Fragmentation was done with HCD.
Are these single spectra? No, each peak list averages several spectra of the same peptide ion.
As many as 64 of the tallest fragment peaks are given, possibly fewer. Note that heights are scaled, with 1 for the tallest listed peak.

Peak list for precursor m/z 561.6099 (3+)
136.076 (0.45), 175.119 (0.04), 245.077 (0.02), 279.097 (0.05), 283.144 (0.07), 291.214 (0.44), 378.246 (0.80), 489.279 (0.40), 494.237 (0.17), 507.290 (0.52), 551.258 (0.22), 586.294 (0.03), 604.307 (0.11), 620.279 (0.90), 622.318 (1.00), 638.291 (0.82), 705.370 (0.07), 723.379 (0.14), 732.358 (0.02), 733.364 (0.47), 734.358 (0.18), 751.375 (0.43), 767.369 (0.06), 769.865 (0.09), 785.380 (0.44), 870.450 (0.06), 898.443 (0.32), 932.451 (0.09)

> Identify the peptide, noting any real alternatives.
[+144.1021]-YGEGSIFYDESK[+144.1021], probability 0.99

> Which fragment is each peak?
y1	291.21
y2	378.25
y3	507.29
y4	622.32
y5	785.38
y6	932.45
b3	494.24
b4	551.26
b5	638.29
b6	751.38
b7	898.44
y3-H2O	489.28
y4-H2O	604.31
y5-H2O	767.37
y9-H2O²⁺	586.29
b5-H2O	620.28
b6-H2O	733.36
a6	723.38
a7	870.45
int DE	245.08
int YD	279.10
Imm-Y	136.08
b6-H2O 13C	734.36

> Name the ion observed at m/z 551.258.
The ion at m/z 551.258 is b4, corresponding to the first 4 residues (YGEG), charge 1+.

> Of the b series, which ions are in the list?
b3, b4, b5, b6 and b7.

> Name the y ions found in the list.
y1, y2, y3, y4, y5 and y6.